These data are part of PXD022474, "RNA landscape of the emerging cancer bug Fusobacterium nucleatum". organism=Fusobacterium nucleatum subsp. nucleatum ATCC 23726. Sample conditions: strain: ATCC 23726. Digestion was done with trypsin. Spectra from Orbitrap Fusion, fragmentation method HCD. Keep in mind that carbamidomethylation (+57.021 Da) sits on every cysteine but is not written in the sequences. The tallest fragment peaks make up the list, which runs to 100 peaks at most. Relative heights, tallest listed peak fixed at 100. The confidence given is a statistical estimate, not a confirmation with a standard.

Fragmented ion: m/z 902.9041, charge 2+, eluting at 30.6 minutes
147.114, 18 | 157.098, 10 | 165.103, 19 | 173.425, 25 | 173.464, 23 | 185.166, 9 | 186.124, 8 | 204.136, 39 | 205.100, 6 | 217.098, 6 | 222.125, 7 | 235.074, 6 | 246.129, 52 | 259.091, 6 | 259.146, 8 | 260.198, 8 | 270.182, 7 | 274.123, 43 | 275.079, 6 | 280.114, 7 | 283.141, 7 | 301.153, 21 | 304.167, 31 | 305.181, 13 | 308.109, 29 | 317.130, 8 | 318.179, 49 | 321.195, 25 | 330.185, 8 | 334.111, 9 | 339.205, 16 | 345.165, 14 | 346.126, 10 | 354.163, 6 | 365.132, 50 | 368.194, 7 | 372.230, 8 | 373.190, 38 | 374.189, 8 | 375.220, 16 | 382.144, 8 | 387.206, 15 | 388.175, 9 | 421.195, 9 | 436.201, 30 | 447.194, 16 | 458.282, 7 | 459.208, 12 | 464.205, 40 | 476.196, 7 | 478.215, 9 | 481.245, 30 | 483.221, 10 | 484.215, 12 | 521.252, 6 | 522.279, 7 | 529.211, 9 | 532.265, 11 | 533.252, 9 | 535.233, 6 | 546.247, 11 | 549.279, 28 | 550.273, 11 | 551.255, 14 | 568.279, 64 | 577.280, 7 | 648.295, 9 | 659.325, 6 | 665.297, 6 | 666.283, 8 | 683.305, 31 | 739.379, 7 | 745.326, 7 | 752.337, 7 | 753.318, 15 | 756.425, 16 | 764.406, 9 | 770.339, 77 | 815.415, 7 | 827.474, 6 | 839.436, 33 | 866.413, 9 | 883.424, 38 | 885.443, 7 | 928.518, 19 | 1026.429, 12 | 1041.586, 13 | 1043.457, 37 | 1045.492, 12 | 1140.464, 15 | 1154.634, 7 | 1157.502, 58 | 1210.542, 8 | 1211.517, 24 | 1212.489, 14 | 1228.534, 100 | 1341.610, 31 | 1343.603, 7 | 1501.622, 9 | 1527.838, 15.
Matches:
- VGFCIANCLSDSYNGK, 99%
PTMs: only the fixed ones
Calculated mass: 1803.7920 Da
Precursor error: +0.9 ppm
Share of listed intensity explained: 60%
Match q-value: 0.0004
From protein: Oxidoreductase, 2-nitropropane dioxygenase family protein (HMPREF0397_0307, D5RAS2)
Residues: 315-330
Protein's organism: Fusobacterium nucleatum
Observed mass: 1803.794 Da
Order taken from the database: V1-G2
Peak identities: 147.114 (y(1)) | 157.098 (b(2)) | 186.124 (y(2)-18) | 204.136 (y(2)) | 205.100 (GF internal) | 246.129 (CI-28 internal) | 274.123 (CI internal) | 280.114 (FC-28 internal) | 301.153 (y(3)-17) | 304.167 (b(3)) | 308.109 (FC internal) | 318.179 (y(3)) | 365.132 (GFC internal) | 421.195 (FCI internal) | 436.201 (a(4)) | 459.208 (CIAN internal) | 464.205 (b(4)) | 478.215 (GFCI internal) | 481.245 (y(4)) | 550.273 (y(5)-18) | 551.255 (y(5)-17) | 568.279 (y(5)) | 577.280 (b(5)) | 665.297 (y(6)-18) | 666.283 (y(6)-17) | 683.305 (y(6)) | 752.337 (y(7)-18) | 753.318 (y(7)-17) | 770.339 (y(7)) | 883.424 (y(8)) | 1026.429 (y(9)-17) | 1043.457 (y(9)) | 1140.464 (y(10)-17) | 1157.502 (y(10)) | 1210.542 (y(11)-18) | 1211.517 (y(11)-17) | 1228.534 (y(11)) | 1341.610 (y(12))